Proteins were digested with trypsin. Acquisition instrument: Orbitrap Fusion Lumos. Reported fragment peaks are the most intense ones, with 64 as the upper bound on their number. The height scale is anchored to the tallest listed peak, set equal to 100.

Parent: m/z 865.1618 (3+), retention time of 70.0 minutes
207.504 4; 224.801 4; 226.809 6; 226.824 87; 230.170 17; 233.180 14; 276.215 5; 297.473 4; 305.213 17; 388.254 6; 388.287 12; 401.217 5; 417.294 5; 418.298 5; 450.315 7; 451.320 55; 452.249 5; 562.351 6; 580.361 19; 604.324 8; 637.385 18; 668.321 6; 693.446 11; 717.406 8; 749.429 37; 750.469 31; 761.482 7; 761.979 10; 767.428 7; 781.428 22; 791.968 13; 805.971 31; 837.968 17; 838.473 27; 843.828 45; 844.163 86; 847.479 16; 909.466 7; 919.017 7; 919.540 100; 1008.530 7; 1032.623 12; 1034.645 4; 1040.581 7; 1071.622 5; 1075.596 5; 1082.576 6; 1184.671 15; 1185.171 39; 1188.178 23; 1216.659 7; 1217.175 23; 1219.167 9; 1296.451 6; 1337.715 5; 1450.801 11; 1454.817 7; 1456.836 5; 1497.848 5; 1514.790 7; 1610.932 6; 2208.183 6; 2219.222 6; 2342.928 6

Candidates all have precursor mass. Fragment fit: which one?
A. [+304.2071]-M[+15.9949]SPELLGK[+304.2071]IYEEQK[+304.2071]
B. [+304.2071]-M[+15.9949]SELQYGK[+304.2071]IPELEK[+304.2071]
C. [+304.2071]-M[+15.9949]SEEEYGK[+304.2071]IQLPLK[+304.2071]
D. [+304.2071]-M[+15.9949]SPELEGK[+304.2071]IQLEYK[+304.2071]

[+304.2071]-M[+15.9949]SELQYGK[+304.2071]IPELEK[+304.2071] (B).

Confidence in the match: firm
Annotated peaks:
y1 451.320
y2 580.361
y3 693.446
y5 919.540
y6 1032.623
y8^2 761.482
y13^2 1071.622
b1 452.249
b3 668.321
b5 909.466
b8^2 781.428
b9^2 837.968
y2-H2O 562.351
b3-CH4SO 604.324
b4-CH4SO 717.406
b6-CH4SO 1008.530
b8-CH4SO 1497.848
b9-CH4SO 1610.932
parent-CH4SO^3 843.828
cleaved tag 305.213
y8^2 isotope 761.979
b9^2 isotope 838.473
parent-CH4SO^3 isotope 844.163